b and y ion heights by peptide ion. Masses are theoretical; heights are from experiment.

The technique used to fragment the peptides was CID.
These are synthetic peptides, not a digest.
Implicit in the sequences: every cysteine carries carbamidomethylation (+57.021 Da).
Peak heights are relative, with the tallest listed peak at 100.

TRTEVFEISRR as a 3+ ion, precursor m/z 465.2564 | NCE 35
175.1190	31	y1
180.1055	1	b3^2+
209.6297	4	y3^2+
244.6268	3	b4^2+
258.1561	12	b2
266.1717	85	y4^2+
330.6930	8	y5^2+
331.2201	7	y2
359.2037	4	b3
367.6952	2	b6^2+
404.2272	14	y6^2+
418.2521	28	y3
432.2165	8	b7^2+
453.7614	66	y7^2+
488.2463	40	b4
518.2827	12	y8^2+
531.3362	16	y4
532.2745	5	b9^2+
568.8066	100	y9^2+
587.3148	57	b5
610.3251	61	b10^2+
660.3787	8	y5
734.3832	25	b6
807.4471	1	y6
863.4258	53	b7
976.5098	3	b8
1063.5419	2	b9

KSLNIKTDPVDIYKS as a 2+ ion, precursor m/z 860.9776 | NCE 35
329.2183	1	b3
397.2082	14	y3
411.2238	1	y7^2+
443.2613	3	b4
510.2922	16	y4
548.8217	2	b10^2+
556.3453	17	b5
583.3086	5	y10^2+
606.3351	6	b11^2+
625.3192	11	y5
639.8506	8	y11^2+
662.8772	6	b12^2+
684.4403	21	b6
696.8721	6	y12^2+
744.4089	43	b13^2+
753.4141	10	y13^2+
785.4880	7	b7
796.9302	33	y14^2+
808.4564	85	b14^2+
821.4404	100	y7
900.5149	89	b8
936.4673	5	y8
1037.5150	13	y9
1096.6361	13	b10
1165.6100	17	y10
1211.6631	36	b11
1278.6940	5	y11
1324.7471	31	b12
1392.7369	2	y12
1487.8104	20	b13

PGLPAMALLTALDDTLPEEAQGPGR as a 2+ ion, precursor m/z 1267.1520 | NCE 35
386.2146	2	y4
436.2554	3	b5
514.2732	7	y5
567.2960	7	b6
585.3104	11	y6
635.3071	5	y12^2+
638.3331	12	b7
692.8206	4	y13^2+
714.3529	9	y7
749.3626	4	y14^2+
751.4171	16	b8
784.8812	5	y15^2+
835.4050	5	y16^2+
843.3955	10	y8
864.5012	13	b9
891.9471	6	y17^2+
940.4483	100	y9
948.4891	11	y18^2+
965.5488	10	b10
984.0076	6	y19^2+
1036.5859	11	b11
1049.5278	9	y20^2+
1053.5323	20	y10
1085.0464	11	y21^2+
1133.5729	15	y22^2+
1149.6700	13	b12
1154.5801	32	y11
1190.1149	9	y23^2+
1218.6256	9	y24^2+
1269.6069	4	y12
1379.7239	14	b14
1384.6339	27	y13
1480.7716	13	b15
1497.7180	33	y14
1568.7551	29	y15
1593.8557	22	b16
1669.8027	28	y16
1690.9084	5	b17
1782.8868	13	y17
1819.9510	4	b18
1895.9709	8	y18
1948.9937	5	b19
1967.0081	6	y19